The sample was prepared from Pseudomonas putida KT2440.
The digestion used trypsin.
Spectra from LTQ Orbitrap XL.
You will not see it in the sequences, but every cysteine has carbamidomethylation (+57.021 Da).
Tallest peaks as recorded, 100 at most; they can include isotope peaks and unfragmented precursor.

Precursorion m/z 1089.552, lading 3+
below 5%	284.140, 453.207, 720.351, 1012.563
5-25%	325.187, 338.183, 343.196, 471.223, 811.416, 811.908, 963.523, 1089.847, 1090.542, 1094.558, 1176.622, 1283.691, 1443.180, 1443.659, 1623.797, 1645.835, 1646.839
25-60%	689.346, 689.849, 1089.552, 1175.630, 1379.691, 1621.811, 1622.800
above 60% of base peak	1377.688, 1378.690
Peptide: LTQIGLKEEYPGTTNPFPWMSEIMDLKK (90%)
Modifications: none
Explained intensity: 78%
Organism: Pseudomonas putida
Measured neutral mass: 3265.634 Da
Interpreted peaks: 284.140 -> int. PW; 325.187 -> b3-H2O; 343.196 -> b3; 471.223 -> int. PGTTN; 689.346 -> y11++; 689.849 -> y11++ iso1; 811.416 -> y13++; 963.523 -> y8; 1012.563 -> b9; 1089.552 -> parent+++; 1094.558 -> y9; 1175.630 -> b10; 1377.688 -> y11; 1378.690 -> y11 iso1; 1379.691 -> y11 iso2; 1621.811 -> y13; 1645.835 -> b15; 1646.839 -> b15 iso1